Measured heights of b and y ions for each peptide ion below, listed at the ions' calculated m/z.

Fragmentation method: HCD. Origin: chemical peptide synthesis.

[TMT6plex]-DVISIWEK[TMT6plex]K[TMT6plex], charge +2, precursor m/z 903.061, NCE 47
- 345.1971	100 <b1>
- 376.2757	14 <y1>
- 444.2656	40 <b2>
- 557.3496	20 <b3>
- 644.3817	22 <b4>
- 733.5336	6 <y2>
- 757.4657	3 <b5>
- 862.5762	2 <y3>
- 1048.6555	3 <y4>

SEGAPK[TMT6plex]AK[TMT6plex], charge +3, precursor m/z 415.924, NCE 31
- 217.0819	16 <b2>
- 274.1034	24 <b3>
- 345.1405	2 <b4>
- 376.2757	5 <y1>
- 402.7890	7 <y3(2+)>
- 447.3128	8 <y2>
- 451.3154	100 <y4(2+)>
- 486.8340	6 <y5(2+)>
- 515.3447	61 <y6(2+)>
- 579.8660	2 <y7(2+)>

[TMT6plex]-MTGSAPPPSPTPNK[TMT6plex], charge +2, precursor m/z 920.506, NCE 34
- 361.2107	17 <b1>
- 376.2757	15 <y1>
- 462.2584	9 <b2>
- 485.2820	3 <y7(2+)>
- 490.3187	2 <y2>
- 519.2798	7 <b3>
- 533.8083	27 <y8(2+)>
- 582.3347	41 <y9(2+)>
- 587.3714	53 <y3>
- 606.3119	45 <b4>
- 617.8533	2 <y10(2+)>
- 677.3490	100 <b5>
- 688.4191	3 <y4>
- 774.4017	14 <b6>
- 785.4719	26 <y5>
- 871.4545	2 <b7>
- 872.5039	5 <y6>
- 969.5566	16 <y7>
- 1055.5393	4 <b9>
- 1066.6094	21 <y8>
- 1163.6622	39 <y9>
- 1234.6993	2 <y10>
- 1253.6398	3 <b11>
- 1378.7528	1 <y12>